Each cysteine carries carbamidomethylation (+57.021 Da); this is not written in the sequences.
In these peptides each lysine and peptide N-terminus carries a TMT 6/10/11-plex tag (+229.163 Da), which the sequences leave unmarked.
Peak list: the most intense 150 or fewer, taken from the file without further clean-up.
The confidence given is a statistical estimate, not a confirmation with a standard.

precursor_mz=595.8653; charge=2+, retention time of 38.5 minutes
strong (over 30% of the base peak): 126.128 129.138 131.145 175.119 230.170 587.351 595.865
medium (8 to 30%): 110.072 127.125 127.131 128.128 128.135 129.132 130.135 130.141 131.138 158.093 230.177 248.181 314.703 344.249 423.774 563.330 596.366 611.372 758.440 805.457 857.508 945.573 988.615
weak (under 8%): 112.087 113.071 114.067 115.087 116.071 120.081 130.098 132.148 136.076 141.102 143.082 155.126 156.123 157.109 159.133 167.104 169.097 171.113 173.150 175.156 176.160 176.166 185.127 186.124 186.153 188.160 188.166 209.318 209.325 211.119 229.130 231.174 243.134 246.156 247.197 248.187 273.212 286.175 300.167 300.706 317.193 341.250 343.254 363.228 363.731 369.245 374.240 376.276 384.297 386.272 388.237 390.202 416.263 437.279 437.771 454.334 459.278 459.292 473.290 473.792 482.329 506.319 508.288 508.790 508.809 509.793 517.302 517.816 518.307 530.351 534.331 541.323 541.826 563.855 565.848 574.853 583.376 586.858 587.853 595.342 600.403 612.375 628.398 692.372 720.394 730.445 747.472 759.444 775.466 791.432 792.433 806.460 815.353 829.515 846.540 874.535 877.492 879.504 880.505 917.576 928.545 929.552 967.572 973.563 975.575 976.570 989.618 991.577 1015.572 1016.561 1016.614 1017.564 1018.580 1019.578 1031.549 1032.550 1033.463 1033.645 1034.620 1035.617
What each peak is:
  175.119 y1 +R
  246.156 y2 +A
  317.193 y3 +A
  416.263 y4 +V
  563.330 y5 +F
  692.372 y6 +E
  805.457 y7 +L
  386.272 b1 +R
  628.398 b3 +LE
  775.466 b4 +F
  388.237 b4++
  874.535 b5 +V
  437.771 b5++
  945.573 b6 +A
  473.290 b6++
  1016.614 b7 +A
  508.809 b7++
  157.109 y1-H2O
  158.093 y1-NH3
  229.130 y2-NH3
  300.167 y3-NH3
  482.329 b2-NH3
  611.372 b3-NH3
  758.440 b4-NH3
  857.508 b5-NH3
  928.545 b6-NH3
  600.403 a3
  747.472 a4
  846.540 a5
  917.576 a6
  988.615 a7
  586.858 p-H2O++
  587.351 p-NH3++
  595.865 p++
  115.087 internal AA-CO
  143.082 internal AA
  171.113 internal VA
  243.134 internal LE
  390.202 internal LEF
  112.087 imm R-NH3
  120.081 imm F
  230.170 tag ion
  126.128 reporter
  127.125 reporter
  127.131 reporter
  128.128 reporter
  128.135 reporter
  129.132 reporter
  129.138 reporter
  130.135 reporter
  130.141 reporter
  131.138 reporter
  131.145 reporter
  132.148 reporter isotope
  231.174 tag ion isotope
  473.792 b6++ isotope
  587.853 p-NH3++ isotope
  596.366 p++ isotope
  612.375 b3-NH3 isotope
  759.444 b4-NH3 isotope
  806.460 y7 isotope
  929.552 b6-NH3 isotope
  989.618 a7 isotope
Potential peptides:
#1 RLEFVAAR (prob. 99%)
Formula: C51[13C]4H92N15[15N]O13
Theoretical neutral mass: 1189.7134 Da
Precursor error: +2.2 ppm
Share of listed intensity explained: 75%
Backbone bonds with an ion: 7 of 7
Observed mass: 1189.716 Da

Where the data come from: The sample originates from Homo sapiens. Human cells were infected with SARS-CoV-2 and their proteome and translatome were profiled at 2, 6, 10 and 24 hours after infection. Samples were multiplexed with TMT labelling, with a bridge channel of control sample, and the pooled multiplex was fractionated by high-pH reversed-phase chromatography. The sample: run type: fraction series; material: cells; fraction: 6. The peptides result from digestion with trypsin. Spectra were recorded on Q Exactive HF using HCD fragmentation.